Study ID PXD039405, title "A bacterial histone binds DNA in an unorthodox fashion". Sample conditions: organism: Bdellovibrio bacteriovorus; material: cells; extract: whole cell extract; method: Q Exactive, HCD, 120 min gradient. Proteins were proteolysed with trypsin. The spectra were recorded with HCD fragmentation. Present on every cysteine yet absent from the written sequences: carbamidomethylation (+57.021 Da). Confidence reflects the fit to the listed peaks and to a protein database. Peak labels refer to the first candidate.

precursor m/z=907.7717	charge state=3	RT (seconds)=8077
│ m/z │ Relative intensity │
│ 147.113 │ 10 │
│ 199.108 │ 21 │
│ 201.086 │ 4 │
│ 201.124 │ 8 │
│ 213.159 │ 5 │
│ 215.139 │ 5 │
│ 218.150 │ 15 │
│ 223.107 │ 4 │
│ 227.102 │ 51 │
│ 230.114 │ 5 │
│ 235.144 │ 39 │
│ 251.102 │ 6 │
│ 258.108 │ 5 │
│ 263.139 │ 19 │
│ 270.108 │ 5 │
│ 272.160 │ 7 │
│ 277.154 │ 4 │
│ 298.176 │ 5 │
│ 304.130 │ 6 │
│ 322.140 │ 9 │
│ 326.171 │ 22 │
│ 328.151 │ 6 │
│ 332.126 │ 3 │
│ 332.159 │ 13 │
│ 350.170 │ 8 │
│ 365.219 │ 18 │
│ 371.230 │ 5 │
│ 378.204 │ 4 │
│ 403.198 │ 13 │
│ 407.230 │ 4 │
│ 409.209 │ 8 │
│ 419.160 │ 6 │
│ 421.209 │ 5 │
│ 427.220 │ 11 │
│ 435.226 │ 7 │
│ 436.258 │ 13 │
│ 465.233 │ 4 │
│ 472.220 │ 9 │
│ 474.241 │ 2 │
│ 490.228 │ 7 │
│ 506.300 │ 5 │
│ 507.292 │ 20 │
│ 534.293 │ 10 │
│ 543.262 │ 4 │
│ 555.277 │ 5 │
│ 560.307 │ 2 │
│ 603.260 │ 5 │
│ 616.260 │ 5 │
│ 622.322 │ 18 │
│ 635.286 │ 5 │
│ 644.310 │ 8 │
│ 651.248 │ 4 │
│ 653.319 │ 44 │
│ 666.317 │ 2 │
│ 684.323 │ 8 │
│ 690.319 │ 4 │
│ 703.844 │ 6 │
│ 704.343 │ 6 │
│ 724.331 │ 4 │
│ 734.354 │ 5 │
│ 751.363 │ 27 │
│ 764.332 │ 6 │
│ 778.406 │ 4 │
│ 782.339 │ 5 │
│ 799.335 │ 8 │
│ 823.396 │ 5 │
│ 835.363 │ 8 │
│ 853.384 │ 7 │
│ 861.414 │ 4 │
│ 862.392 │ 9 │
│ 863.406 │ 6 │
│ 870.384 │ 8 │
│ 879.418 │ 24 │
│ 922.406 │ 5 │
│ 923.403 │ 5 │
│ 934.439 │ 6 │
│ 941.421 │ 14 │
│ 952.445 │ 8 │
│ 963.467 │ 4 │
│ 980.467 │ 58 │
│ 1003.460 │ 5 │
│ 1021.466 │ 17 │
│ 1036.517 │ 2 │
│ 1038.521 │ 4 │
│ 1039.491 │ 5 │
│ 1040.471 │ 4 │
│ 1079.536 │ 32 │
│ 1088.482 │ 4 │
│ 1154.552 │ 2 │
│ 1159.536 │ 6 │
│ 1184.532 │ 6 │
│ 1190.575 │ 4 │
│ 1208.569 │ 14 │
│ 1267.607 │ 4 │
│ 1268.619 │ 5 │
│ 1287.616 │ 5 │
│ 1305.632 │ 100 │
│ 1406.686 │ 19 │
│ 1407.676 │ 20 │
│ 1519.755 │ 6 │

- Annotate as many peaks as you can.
  y1 +K = 147.113, y2 +A = 218.150, y3 +F = 365.219, y4 +A = 436.258, y5 +A = 507.292, y6 +D = 622.322, y7 +E = 751.363, y8 +Q = 879.418, y9 +T = 980.467, y10 +V = 1079.536, y11 +E = 1208.569, y12 +P = 1305.632, y12^2 = 653.319, y13 +T = 1406.686, y13^2 = 703.844, y14 +L = 1519.755, b2 +VY = 263.139, b3 +S = 350.170, b4 +A = 421.209, b5 +L = 534.293, b8 +SMA = 823.396, b9 +E = 952.445, y2-NH3 = 201.124, y8-H2O = 861.414, y8-NH3 = 862.392, y11-H2O = 1190.575, y12-H2O = 1287.616, y12-H2O^2 = 644.310, b3-H2O = 332.159, b4-H2O = 403.198, b7-H2O = 734.354, b9-H2O = 934.439, b10-H2O = 1021.466, b11-H2O = 1184.532, a2 = 235.144, a5 = 506.300, int(TP) = 199.108, int(AE) = 201.086, int(LT) = 215.139, int(YS-CO) = 223.107, int(PE) = 227.102, int(TQ) = 230.114, int(YS) = 251.102, int(QE) = 258.108, int(SAL) = 272.160, int(YL) = 277.154, int(YSA-H2O) = 304.130, int(YSA) = 322.140, int(PEV) = 326.171, int(TPE) = 328.151, int(MAE) = 332.126, int(YLT) = 378.204, int(SMAE) = 419.160, int(TPEV) = 427.220, int(YSAL) = 435.226, int(SYLT) = 465.233, int(PEVTQ) = 555.277, int(PEVTQE) = 684.323, y13^2+i = 704.343

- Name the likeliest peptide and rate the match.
  VYSALSMAESYLTPEVTQEDAAFAK 99%

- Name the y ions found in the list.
  y1, y2, y3, y4, y5, y6, y7, y8, y9, y10, y11, y12, y13 and y14.

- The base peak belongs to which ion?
  The signal at m/z 1305.632 is annotated y12: the last 12 residues (PEVTQEDAAFAK), charge 1+.

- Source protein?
  Cysteine--tRNA ligase (cysS, Q6MKR7, Bdellovibrio bacteriovorus), residues 318 to 342.